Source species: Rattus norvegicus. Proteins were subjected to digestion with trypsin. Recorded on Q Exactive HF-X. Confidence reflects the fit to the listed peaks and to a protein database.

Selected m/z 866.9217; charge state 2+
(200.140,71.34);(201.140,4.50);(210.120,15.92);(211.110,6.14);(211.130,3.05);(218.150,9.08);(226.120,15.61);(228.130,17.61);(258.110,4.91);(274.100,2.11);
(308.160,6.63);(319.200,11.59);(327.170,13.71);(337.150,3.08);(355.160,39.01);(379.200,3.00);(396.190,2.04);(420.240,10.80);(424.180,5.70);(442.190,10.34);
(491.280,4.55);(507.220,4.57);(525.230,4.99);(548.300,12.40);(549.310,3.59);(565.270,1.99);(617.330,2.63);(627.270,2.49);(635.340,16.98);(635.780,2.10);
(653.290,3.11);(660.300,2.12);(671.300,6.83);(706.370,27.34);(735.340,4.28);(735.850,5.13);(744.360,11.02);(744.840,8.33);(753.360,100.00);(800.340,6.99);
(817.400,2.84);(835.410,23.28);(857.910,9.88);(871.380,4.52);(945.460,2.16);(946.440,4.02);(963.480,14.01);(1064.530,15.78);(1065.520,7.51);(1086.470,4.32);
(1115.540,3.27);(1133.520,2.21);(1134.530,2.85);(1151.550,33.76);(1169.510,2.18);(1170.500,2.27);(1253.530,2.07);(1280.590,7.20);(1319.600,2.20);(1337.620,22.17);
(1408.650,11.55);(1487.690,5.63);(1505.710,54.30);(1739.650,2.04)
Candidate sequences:
1. QVPAGESTQEASGATTAK (99%)
PTMs: none
Matched intensity: 85%
From protein: ATP-binding cassette sub-family D member 1 (Abcd1, D3ZHR2)
Peptide ends: one end was not made by the enzyme
Order taken from the database: Q1-V2, A17-K18
Ions assigned:
753.360	y(16)²⁺
200.140	a(2)
1505.710	y(16)
355.160	int(PAGE)
1151.550	y(12)
706.370	y(8)
835.410	y(9)
1337.620	y(14)
228.130	b(2)
635.340	y(7)
210.120	b(2)-H2O
1064.530	y(11)
226.120	int(PAG)
963.480	y(10)
548.300	y(6)
319.200	y(3)
1408.650	y(15)
744.360	y(16)-H2O²⁺
420.240	y(4)
442.190	int(PAGES)
857.910	p-H2O²⁺
218.150	y(2)
744.840	y(16)-NH3²⁺
1280.590	y(13)
308.160	b(3)-NH3
211.110	b(2)-NH3
1487.690	y(16)-H2O
258.110	int(QE)
491.280	y(5)
946.440	y(10)-NH3
379.200	b(4)-NH3
1134.530	y(12)-NH3
817.400	y(9)-H2O
617.330	y(7)-H2O
1319.600	y(14)-H2O
945.460	y(10)-H2O
660.300	y(14)-H2O²⁺
274.100	int(GES)
565.270	b(6)-NH3